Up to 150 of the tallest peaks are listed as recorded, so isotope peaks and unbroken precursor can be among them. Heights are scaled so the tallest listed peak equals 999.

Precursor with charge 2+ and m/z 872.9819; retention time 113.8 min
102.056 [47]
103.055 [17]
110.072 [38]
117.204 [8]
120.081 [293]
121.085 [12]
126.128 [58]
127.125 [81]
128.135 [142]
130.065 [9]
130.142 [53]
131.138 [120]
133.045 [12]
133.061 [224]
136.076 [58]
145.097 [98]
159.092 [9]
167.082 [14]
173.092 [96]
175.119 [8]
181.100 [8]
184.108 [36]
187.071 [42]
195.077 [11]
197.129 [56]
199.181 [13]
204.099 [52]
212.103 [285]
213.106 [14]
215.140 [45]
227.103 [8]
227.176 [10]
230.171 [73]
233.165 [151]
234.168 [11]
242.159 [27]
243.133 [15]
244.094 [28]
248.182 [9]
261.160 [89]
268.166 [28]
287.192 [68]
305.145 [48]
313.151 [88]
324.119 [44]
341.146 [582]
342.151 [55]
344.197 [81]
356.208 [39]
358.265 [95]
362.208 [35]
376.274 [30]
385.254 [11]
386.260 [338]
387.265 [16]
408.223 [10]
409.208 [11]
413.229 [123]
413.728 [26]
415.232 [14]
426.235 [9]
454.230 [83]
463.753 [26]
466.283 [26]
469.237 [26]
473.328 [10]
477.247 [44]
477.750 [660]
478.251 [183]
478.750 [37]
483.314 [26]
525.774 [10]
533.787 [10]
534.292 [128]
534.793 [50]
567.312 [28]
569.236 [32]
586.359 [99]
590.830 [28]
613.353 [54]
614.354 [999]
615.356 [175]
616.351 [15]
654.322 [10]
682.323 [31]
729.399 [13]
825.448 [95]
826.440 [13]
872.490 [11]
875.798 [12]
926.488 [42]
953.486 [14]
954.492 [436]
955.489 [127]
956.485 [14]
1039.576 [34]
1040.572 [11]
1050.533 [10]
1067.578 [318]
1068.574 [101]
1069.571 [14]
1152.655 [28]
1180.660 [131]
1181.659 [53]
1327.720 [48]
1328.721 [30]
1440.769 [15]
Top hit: (+229.16)-GVPMPNELIFITAN [very strong, 99%]
Chemical formula: C77[13C]4H130N17[15N]O22S
Calculated mass: 1743.9432 Da
Error: +3.4 ppm
Intensity explained: 75%
Cleavages seen: 12 of 13
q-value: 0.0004
From protein: Alpha-2-macroglobulin (A2M, A0ABI7YCN6)
Position in protein: 365-378
Species: Felis catus
Neutral mass: 1743.949 Da
Order not fixed by the main ion series: P5-N6
What each peak is: imm. E (102.056); imm. F (120.081); imm. F+i (121.085); tag reporter (126.128); tag reporter (127.125); tag reporter (128.135); tag reporter (130.142); tag reporter (131.138); y(1) (133.061); int. TA-CO (145.097); int. TA (173.092); int. PN-CO (184.108); y(2)-NH3 (187.071); int. VP (197.129); int. LI-CO (199.181); y(2) (204.099); int. PN (212.103); int. PN+i (213.106); int. IT (215.140); int. LI (227.176); cleaved tag (230.171); int. IF-CO (233.165); int. IF-CO+i (234.168); int. EL (243.133); int. NE (244.094); int. IF (261.160); b(1) (287.192); y(3) (305.145); int. PNE (341.146); int. PNE+i (342.151); int. FIT-H2O (344.197); a(2) (358.265); int. FIT (362.208); b(2) (386.260); b(2)+i (387.265); int. PNEL (454.230); b(3) (483.314); int. PNELI (567.312); int. PMPNE (569.236); a(4) (586.359); b(4) (614.354); b(4)+i (615.356); int. PMPNEL (682.323); b(6) (825.448); b(7) (954.492); b(7)+i (955.489); b(7)+2i (956.485); a(8) (1039.576); a(8)+i (1040.572); b(8) (1067.578); b(8)+i (1068.574); b(8)+2i (1069.571); b(9) (1180.660); b(9)+i (1181.659); b(10) (1327.720); b(10)+i (1328.721); y(13)-H2O (1440.769)

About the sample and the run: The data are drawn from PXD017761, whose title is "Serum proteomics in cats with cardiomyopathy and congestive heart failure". Taxonomy: Felis catus. Sample conditions: material: serum. The proteins underwent trypsin digestion. Acquisition instrument: Q Exactive.